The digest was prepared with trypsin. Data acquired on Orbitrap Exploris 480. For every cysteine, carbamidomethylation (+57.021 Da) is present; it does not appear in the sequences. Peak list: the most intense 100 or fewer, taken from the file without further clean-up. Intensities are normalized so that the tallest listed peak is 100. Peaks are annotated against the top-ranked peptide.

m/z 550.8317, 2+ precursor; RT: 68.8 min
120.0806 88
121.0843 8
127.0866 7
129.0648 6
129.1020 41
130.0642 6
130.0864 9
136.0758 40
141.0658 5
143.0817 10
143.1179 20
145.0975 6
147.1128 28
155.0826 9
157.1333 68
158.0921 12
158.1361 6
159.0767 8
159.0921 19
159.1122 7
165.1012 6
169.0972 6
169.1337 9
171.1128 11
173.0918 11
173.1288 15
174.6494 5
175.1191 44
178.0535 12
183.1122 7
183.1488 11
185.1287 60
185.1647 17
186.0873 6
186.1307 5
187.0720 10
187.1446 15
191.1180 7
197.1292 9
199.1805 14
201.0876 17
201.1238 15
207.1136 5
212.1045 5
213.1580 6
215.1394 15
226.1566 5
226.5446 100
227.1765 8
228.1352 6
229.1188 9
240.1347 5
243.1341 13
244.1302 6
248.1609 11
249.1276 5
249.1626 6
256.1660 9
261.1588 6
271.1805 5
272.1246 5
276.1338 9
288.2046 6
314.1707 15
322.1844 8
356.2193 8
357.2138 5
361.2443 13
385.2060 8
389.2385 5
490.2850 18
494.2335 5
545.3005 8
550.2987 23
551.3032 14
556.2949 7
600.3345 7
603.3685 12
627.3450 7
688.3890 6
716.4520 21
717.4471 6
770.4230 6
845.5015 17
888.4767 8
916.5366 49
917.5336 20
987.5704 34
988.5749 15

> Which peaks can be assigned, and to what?
- y1+ +K, 147.1128
- y2+ +T, 248.1609
- y3+ +L, 361.2443
- y4+ +E, 490.2850
- y5+ +L, 603.3685
- y6+ +L, 716.4520
- y7+ +E, 845.5015
- y8+ +A, 916.5366
- y9+ +A, 987.5704
- b2+ +IA, 185.1287
- b3+ +A, 256.1660
- b4+ +E, 385.2060
- y1-H2O+, 129.1020
- y1-NH3+, 130.0864
- a2+, 157.1333
- a4+, 357.2138
- internal-AAE, 272.1246
- internal-AEL, 314.1707
- internal-ELL, 356.2193
- a2+ isotope, 158.1361
- b2+ isotope, 186.1307
- y8+ isotope, 917.5336
- y9+ isotope, 988.5749

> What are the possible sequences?
IAAELLELTK
How sure: near certain, 99%

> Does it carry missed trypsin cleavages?
No missed sites.

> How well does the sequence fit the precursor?
Since the calculated m/z is 550.8317, the error works out to 0.0 ppm.

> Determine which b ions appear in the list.
b2, b3 and b4.